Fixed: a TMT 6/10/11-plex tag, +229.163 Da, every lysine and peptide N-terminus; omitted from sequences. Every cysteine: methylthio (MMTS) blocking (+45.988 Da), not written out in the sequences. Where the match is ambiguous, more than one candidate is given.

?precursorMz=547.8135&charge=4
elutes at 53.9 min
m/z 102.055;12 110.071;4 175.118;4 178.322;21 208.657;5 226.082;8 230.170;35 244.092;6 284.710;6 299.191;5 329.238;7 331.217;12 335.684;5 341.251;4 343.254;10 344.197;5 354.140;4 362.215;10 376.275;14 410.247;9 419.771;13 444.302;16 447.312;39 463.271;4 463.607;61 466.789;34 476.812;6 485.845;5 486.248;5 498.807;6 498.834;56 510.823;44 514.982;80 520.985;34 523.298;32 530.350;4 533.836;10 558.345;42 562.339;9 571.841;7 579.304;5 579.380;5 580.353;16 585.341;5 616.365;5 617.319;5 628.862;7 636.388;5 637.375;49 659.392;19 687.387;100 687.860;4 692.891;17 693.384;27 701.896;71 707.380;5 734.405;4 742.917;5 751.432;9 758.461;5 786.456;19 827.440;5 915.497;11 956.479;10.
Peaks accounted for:
687.387 b4
701.896 y10^2
637.375 y9^2
558.345 b3
447.312 y2
230.170 intact tag
466.789 y6^2
693.384 y10-NH3^2
786.456 b5
659.392 a4
692.891 y10-H2O^2
580.353 y8^2
444.302 b2
376.275 y1
331.217 b1
102.055 imm. E
915.497 b6
410.247 y5^2
562.339 y3
751.432 y11^2
226.082 NE-H2O internal
628.862 y9-NH3^2
571.841 y8-NH3^2
244.092 NE internal
742.917 y11-NH3^2
758.461 a5
530.350 a3
Proposed peptide: TINEVENQVLTRDAK (0.99)
PTMs: only the fixed ones; Calculated monoisotopic mass: 2187.2265 Da; Precursor error: -0.7 ppm; Share of listed intensity explained: 54%; Cleavages seen: 12 of 14; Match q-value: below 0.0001; Protein: Alpha-actinin-3 (Actn3, O88990); Location: 740-754; Measured neutral mass: 2187.225 Da; Residues whose order the peaks leave open: Q8-V9, T11-R12

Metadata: Source organism: Mus musculus. Recorded for this sample: strain: C57BL/6J; material: quadriceps muscle; extract: TiO2 phosphopeptide enrichment (acetyl-lysine flow-through); sex: male; mixed groups: young, aged, aged + Corylin, pooled reference. Proteolytic enzyme: trypsin. Source instrument: Orbitrap Fusion Lumos.